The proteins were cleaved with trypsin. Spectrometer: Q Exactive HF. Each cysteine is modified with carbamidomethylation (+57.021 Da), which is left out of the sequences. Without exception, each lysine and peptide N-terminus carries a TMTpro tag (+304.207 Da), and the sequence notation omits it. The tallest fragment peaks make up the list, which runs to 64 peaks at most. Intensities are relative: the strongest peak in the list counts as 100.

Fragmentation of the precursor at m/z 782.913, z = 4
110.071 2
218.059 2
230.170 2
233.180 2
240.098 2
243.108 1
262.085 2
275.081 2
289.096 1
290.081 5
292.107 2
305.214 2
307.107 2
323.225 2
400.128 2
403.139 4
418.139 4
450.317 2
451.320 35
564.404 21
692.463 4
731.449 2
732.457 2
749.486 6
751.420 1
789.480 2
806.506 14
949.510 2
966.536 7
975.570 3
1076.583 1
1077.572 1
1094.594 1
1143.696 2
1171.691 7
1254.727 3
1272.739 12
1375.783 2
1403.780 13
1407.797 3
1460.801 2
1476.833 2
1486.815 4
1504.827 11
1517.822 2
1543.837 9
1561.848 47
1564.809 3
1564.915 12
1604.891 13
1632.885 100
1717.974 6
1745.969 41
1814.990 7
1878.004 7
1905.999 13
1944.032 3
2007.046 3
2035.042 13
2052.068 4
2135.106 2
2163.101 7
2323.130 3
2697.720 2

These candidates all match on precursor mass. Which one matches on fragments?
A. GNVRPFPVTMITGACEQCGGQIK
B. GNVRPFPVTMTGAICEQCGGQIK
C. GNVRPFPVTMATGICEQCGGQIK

Answer: B
Matching b and y ions: 17 for A, 20 for B and 18 for C.

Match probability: 99%
Peak assignments: CG internal (218.059), GGQ internal (243.108), CE-CO internal (262.085), CGG internal (275.081), QC internal (289.096), CE internal (290.081), tag ion (305.214), CEQ-H2O internal (400.128), QCGG internal (403.139), CEQ internal (418.139), y1+ (451.320), y2+ (564.404), y3+ (692.463), b4+ (731.449), y4-NH3+ (732.457), y4+ (749.486), y5-NH3+ (789.480), y5+ (806.506), y6-NH3+ (949.510), y6+ (966.536), b6+ (975.570), y7-NH3+ (1077.572), y7+ (1094.594), a8+ (1143.696), b8+ (1171.691), b9-H2O+ (1254.727), b9+ (1272.739), a10+ (1375.783), b10+ (1403.780), a11+ (1476.833), b11-H2O+ (1486.815), b11+ (1504.827), b12-H2O+ (1543.837), b12+ (1561.848), precursor++ (1564.809), a13+ (1604.891), b13+ (1632.885), a14+ (1717.974), b14+ (1745.969), a15+ (1878.004), b15+ (1905.999), a16+ (2007.046), b16+ (2035.042), a17+ (2135.106), b17+ (2163.101), b18+ (2323.130)